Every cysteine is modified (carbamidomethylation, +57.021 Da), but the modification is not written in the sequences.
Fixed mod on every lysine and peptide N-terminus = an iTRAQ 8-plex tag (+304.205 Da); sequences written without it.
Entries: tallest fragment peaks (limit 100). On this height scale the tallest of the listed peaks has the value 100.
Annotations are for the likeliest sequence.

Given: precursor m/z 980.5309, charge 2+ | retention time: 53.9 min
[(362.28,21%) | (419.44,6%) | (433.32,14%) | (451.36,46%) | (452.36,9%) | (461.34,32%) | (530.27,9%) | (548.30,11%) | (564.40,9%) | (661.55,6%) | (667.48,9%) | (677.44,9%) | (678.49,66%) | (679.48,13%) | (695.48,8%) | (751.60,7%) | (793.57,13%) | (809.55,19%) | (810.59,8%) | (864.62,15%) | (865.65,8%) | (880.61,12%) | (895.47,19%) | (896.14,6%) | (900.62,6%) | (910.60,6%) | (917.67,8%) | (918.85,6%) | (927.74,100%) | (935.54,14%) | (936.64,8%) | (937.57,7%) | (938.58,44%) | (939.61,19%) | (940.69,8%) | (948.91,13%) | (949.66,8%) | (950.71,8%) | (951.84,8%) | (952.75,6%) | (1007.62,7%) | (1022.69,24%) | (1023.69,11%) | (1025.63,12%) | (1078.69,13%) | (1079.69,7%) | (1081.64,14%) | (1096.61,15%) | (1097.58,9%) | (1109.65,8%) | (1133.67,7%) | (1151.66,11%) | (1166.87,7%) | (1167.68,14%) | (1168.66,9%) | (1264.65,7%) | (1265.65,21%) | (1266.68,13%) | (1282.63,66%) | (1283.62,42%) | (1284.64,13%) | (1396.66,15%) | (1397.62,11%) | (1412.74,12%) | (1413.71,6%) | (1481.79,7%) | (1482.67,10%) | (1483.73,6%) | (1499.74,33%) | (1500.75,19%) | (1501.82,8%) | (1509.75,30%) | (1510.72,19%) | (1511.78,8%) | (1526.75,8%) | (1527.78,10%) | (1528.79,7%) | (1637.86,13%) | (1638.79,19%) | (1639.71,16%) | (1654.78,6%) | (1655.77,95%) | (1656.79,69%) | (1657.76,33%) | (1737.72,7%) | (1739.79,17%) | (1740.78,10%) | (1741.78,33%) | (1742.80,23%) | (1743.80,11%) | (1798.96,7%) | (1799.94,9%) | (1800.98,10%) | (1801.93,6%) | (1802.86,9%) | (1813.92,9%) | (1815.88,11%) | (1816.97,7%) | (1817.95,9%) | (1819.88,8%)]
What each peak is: y1 +K (451.36), y2 +L (564.40), y3 +N (678.49), y4 +D (793.57), y5 +A (864.62), y6 +A (935.54), y7 +S (1022.69), y8 +E (1151.66), y10 +FN (1412.74), y11 +S (1499.74), b1 +G (362.28), b2 +V (461.34), b3 +S (548.30), b4 +F (695.48), b5 +N (809.55), b6 +E (938.58), b7 +S (1025.63), b8 +A (1096.61), b9 +A (1167.68), b10 +D (1282.63), b11 +N (1396.66), b12 +L (1509.75), y3-NH3 (661.55), y6-H2O (917.67), y8-H2O (1133.67), b3-H2O (530.27), b4-H2O (677.44), b7-H2O (1007.62), b8-H2O (1078.69), b10-H2O (1264.65), a4 (667.48), a6 (910.60), a2 or y1-H2O (433.32), y9 or b10-NH3 (1265.65), y1 13C (452.36), y3 13C (679.48), b5 13C (810.59), y5 13C (865.65), y6 13C (936.64), b6 13C (939.61), y7 13C (1023.69), b8 13C (1097.58), b9 13C (1168.66), b10 13C (1283.62), b11 13C (1397.62), y10 13C (1413.71), y11 13C (1500.75), b12 13C (1510.72)
Hits:
#1 GVSFNESAADNLK (high)
Formula: C71[13C]14H138N22[15N]2O28; Calculated monoisotopic mass: 1959.0523 Da; Bonds covered: 12 of 12; Neutral mass: 1959.047 Da

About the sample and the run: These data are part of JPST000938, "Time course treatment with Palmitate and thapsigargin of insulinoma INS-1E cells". The biological source of the sample is Rattus rattus. Recorded for this sample: material: INS-1E insulinoma cells; strain: INS-1E. For digestion, trypsin was used. Mass spectrometer: LTQ Orbitrap Velos. Fragmentation method: CID. The fragment scans are low resolution (about ±0.5 m/z).